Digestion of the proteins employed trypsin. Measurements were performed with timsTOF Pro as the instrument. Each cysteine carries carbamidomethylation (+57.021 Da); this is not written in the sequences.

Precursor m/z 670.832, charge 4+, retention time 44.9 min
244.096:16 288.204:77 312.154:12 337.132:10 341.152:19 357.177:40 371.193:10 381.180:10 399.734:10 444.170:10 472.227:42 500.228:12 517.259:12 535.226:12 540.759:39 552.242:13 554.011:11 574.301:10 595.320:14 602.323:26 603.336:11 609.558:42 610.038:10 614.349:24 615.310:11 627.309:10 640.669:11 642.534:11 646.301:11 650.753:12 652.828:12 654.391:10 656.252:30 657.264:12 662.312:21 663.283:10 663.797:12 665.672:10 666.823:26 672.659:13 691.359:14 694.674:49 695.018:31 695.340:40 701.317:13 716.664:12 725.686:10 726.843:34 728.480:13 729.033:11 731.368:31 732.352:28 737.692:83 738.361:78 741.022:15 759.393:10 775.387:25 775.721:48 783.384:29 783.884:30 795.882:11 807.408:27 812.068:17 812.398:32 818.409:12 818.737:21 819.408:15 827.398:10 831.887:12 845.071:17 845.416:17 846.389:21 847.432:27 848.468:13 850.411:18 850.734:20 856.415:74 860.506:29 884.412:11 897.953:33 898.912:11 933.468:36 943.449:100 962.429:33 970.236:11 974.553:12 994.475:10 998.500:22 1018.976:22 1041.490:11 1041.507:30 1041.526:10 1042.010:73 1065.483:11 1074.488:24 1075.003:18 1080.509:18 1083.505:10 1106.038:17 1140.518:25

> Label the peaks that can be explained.
288.204 [y2] | 602.323 [y5] | 731.368 [y6] | 846.389 [y7] | 943.449 [y8] | 472.227 [y8^2] | 1080.509 [y9] | 540.759 [y9^2] | 662.312 [y11^2] | 726.843 [y12^2] | 783.384 [y13^2] | 847.432 [y14^2] | 897.953 [y15^2] | 933.468 [y16^2] | 665.672 [y17^3] | 1041.507 [y18^2] | 694.674 [y18^3] | 1106.038 [y19^2] | 737.692 [y19^3] | 775.387 [y20^3] | 856.415 [y22^3] | 357.177 [b3] | 371.193 [internal QLE] | 444.170 [internal DEAQ] | 656.252 [internal PDEAQD] | 775.721 [y20^3 isotope] | 783.884 [y13^2 isotope]

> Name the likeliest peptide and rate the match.
1. LDQLESEATKLEKDHPDEAQDIR, probability 0.99

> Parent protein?
Spectrin beta chain (EDS130_LOCUS7633, A0A813WL55, Adineta ricciae), residues 1044 to 1066; it is shared, with other genes numbering 2.